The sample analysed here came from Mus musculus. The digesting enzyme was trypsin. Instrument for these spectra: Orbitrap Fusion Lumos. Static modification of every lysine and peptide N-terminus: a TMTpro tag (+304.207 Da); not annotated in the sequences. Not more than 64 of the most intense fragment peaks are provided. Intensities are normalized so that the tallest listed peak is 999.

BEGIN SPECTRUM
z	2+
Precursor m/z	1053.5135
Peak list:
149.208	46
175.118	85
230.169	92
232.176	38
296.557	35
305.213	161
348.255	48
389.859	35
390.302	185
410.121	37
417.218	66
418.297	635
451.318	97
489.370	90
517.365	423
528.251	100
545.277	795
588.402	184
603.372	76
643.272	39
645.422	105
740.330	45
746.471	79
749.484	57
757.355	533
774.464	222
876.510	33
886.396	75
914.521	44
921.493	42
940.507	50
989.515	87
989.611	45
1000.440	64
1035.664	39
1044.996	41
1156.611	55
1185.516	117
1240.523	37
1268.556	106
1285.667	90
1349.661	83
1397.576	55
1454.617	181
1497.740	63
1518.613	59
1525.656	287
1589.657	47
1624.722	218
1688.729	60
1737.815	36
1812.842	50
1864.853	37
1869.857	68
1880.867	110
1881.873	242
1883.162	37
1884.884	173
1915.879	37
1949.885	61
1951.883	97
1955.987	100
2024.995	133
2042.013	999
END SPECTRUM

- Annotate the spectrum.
  175.12 (y1), 305.21 (tag ion), 390.30 (a1), 417.22 (y4), 418.30 (b1), 489.37 (a2), 517.37 (b2), 528.25 (y5-NH3), 545.28 (y5), 588.40 (b3), 643.27 (y6-NH3), 645.42 (b4), 740.33 (y7-NH3), 746.47 (a5), 757.36 (y7), 774.46 (b5), 886.40 (y8), 914.52 (b7-CH4SO), 921.49 (b6), 1000.44 (y9), 1045.00 (parent-NH3^2), 1185.52 (y11), 1268.56 (y12-CH4SO), 1285.67 (b10-CH4SO), 1349.66 (b10), 1454.62 (y14-CH4SO), 1497.74 (b12-CH4SO), 1518.61 (y14), 1525.66 (y15-CH4SO), 1589.66 (y15), 1624.72 (y16-CH4SO), 1688.73 (y16)

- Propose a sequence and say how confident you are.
  LVAGEM(+15.99)GQNEPDQGGQR [0.99]

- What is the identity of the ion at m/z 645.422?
  m/z: 645.422 | Ion: b4 | Description: the first 4 residues (LVAG), charge 1+

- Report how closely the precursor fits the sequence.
  The theoretical value, m/z 1053.5139, yields a relative error of -0.4 ppm.

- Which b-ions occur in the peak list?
  b1, b2, b3, b4, b5, b6 and b10.